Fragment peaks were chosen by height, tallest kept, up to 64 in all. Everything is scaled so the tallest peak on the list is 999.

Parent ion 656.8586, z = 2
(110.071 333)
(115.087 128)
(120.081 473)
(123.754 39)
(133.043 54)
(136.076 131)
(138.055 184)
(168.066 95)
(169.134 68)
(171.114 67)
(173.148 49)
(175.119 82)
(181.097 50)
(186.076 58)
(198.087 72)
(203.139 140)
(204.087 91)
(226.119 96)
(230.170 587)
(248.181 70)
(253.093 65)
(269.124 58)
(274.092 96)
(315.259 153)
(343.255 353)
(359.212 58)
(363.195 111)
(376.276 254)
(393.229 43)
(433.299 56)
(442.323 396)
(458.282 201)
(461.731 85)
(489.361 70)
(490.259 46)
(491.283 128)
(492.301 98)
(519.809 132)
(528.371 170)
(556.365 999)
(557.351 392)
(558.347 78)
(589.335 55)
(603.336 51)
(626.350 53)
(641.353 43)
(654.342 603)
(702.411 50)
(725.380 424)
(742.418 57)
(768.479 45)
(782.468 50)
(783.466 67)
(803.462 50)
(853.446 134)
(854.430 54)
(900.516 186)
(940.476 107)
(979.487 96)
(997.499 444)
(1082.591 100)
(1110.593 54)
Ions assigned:
120.081	F immonium
136.076	Y immonium
203.139	y2
230.170	whole tag
491.283	b3
626.350	a4
641.353	y7-18
654.342	b4
725.380	b5
853.446	b6
940.476	b7
979.487	b8-18
997.499	b8
1082.591	a9
1110.593	b9
Match: [TMT6plex]-FGGYAQSGLLA
Confidence: confident
Alternative assignments: n/a
Modifications: a TMT 6/10/11-plex tag on the N-terminus
Elemental formula: C58[13C]4H94N13[15N]O17
Precursor mass error: +0.0 ppm
Share of listed intensity explained: 37%
Bond coverage: 7 of 10
Protein's organism: Escherichia coli
Neutral mass: 1311.703 Da
Cleavage: one end was not made by the enzyme

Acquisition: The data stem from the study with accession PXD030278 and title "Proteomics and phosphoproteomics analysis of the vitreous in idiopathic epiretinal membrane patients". Sampled organism(s): Homo sapiens. Conditions of this sample: material: vitreous humor. The protease here was trypsin. The fragmentation method was HCD, and the measurements were made on Orbitrap Exploris 480.